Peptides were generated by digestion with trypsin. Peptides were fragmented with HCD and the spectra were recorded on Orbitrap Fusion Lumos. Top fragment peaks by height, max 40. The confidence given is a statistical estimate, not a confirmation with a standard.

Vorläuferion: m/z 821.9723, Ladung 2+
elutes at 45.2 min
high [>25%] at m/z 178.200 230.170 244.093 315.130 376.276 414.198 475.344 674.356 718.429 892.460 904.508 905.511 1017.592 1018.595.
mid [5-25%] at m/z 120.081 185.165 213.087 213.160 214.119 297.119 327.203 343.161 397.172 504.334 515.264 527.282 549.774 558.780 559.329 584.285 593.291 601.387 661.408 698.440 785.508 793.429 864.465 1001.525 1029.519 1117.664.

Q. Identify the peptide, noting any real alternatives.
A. IVNEAVIWGGEVK(+229.16)
P(correct): 99%

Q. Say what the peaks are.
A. y1 (376.276), y2 (475.344), y4 (661.408), y5 (718.429), y6 (904.508), y7 (1017.592), b2 (213.160), b3 (327.203), b5 (527.282), a2 (185.165), internal GGE (244.093), internal NEA-H2O (297.119), internal NEA (315.130), internal VNE (343.161), internal VNEA (414.198), tag ion (230.170), y6 isotope (905.511)

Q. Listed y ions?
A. y1, y2, y4, y5, y6 and y7.